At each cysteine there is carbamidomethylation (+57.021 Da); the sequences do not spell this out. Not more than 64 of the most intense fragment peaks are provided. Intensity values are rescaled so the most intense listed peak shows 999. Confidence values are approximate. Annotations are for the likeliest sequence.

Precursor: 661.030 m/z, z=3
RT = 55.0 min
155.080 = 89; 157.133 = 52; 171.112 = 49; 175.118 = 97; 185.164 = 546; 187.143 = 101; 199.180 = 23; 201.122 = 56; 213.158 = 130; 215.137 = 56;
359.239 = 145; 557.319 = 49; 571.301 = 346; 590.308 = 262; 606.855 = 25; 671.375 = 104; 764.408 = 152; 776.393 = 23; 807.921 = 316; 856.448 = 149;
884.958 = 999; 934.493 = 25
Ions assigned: 175.118 [y1 +R]; 359.239 [y3 +AL]; 557.319 [y10^2]; 606.855 [y11^2 +V]; 671.375 [y12^2 +Q[Deamidated]]; 764.408 [y14^2 +GE]; 807.921 [y15^2 +S]; 856.448 [y16^2 +P]; 571.301 [y16^3]; 884.958 [y17^2 +G]; 590.308 [y17^3]; 934.493 [y18^2 +V]; 213.158 [b2 +LV]; 185.164 [a2]; 155.080 [internal GP]
Interpretation: LVGPSGEQ[Deamidated]VGVVRVEDALR
Match confidence: confident, 98%
Modified residues: deamidation on Q8
Formula: C85H145N25O29
Theoretical neutral mass: 1980.0640 Da
Explained intensity: 91%
Cleavages seen: 10 of 18
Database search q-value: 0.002
Observed mass: 1980.068 Da
Order not fixed by the main ion series: G6-E7, G10-D16, A17-L18

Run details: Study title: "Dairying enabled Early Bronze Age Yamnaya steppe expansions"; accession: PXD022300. Sample details: organism: Homo sapiens; material: dental calculus (ancient). Digest: trypsin. Spectrometer: Q Exactive HF.